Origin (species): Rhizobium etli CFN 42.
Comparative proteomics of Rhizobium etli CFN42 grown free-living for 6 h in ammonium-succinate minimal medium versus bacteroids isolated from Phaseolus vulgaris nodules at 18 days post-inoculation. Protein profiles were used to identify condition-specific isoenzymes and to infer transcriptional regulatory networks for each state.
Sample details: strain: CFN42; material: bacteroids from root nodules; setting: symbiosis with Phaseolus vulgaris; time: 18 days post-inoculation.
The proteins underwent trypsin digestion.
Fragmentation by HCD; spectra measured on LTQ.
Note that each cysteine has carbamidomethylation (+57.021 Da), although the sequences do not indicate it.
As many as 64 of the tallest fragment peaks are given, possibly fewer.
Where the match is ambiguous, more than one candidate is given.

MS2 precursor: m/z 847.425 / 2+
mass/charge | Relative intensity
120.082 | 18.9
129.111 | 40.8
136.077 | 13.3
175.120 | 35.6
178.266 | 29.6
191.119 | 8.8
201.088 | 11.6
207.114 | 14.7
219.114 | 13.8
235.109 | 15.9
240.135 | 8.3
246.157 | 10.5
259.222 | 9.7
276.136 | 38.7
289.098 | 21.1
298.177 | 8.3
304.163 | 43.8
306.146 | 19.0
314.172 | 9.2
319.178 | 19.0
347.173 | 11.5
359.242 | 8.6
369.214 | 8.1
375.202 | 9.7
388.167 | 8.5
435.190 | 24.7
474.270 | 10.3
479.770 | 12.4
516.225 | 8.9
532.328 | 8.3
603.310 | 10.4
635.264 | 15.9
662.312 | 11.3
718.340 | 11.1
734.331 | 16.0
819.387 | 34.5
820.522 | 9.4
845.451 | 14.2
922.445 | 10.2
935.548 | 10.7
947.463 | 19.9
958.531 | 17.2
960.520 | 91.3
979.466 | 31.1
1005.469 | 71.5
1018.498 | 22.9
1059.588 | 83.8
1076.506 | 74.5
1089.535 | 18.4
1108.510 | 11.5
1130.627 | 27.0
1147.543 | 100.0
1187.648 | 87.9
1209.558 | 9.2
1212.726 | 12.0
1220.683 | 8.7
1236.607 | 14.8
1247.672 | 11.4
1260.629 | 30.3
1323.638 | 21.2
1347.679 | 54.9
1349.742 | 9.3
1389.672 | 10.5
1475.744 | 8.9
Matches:
- FAGACGAVIPAFLDER | 0.99
Formula: C76H116N20O22S
Monoisotopic mass: 1692.8294 Da
Explained intensity: 41%
Bond coverage: 9 of 15
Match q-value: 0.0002
Taxon: Rhizobium etli
Neutral mass: 1692.835 Da
Residues the ladder does not order: F1-A2, I9-D14
Assignments: immonium F 120.082, y1 175.120, a2 191.119, b2 219.114, b3 276.136, GAC internal 289.098, y2 304.163, a4 319.178, b4 347.173, CGAV internal 388.167, b7 635.264, y5-NH3 662.312, b8 734.331, y8 960.520, y9 1059.588, y10 1130.627, y11 1187.648, y12 1347.679, y14 1475.744
Likely also present: SFAEIAAWTDEDIAR, 2+, precursor 847.91. Ions: b2 235.109, y2 246.157, b3 306.146, y3 359.242, b4 435.190, y4 474.270, y5 603.310, y6 718.340, y7 819.387, y8 1005.469, y9 1076.506, y10 1147.543, y11 1260.629, y12 1389.672